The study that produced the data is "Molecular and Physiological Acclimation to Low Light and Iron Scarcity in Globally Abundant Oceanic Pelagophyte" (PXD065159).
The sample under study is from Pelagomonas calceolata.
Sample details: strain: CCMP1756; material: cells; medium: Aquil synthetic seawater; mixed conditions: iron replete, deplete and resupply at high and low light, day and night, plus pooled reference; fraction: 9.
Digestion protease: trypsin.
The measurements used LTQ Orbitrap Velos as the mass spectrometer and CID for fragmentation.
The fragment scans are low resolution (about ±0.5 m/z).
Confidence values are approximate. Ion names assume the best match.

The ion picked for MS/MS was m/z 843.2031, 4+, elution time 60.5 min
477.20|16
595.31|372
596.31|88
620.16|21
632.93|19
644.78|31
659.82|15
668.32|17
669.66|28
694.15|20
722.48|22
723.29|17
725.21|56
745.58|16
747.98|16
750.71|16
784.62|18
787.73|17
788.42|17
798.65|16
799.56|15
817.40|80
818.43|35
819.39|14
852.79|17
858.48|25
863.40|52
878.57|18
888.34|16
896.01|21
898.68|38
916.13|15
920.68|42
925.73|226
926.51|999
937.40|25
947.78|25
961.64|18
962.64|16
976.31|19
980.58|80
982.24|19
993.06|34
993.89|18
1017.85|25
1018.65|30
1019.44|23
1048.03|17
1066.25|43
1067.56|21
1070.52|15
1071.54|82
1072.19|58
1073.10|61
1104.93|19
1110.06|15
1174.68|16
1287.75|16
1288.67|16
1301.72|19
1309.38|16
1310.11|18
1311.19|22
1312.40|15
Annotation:
817.40  y7
722.48  y11++
925.73  y21+++
595.31  b3
725.21  b9++
898.68  b12++
596.31  b3 iso1
818.43  y7 iso1
Interpretation: [+229.1629]-YSDPK[+229.1629]NTALFEAMGVLK[+229.1629]PNEC[+57.0215]AAR
Est. probability: 0.99
Modified residues: a TMT 6/10/11-plex tag on the N-terminus, a TMT 6/10/11-plex tag on K5, a TMT 6/10/11-plex tag on K17 and carbamidomethylation on C21; Chemical formula: C140[13C]12H244N35[15N]3O43S2; Monoisotopic mass: 3368.7830 Da; Precursor error: +0.1 ppm; Intensity explained: 28%; Backbone bonds with an ion: 5 of 23; Source protein: GS catalytic domain-containing protein (PECAL_1P07940, A0A8J2S3P4); Residues: 564-587; Species: Pelagomonas calceolata; Observed mass: 3368.783 Da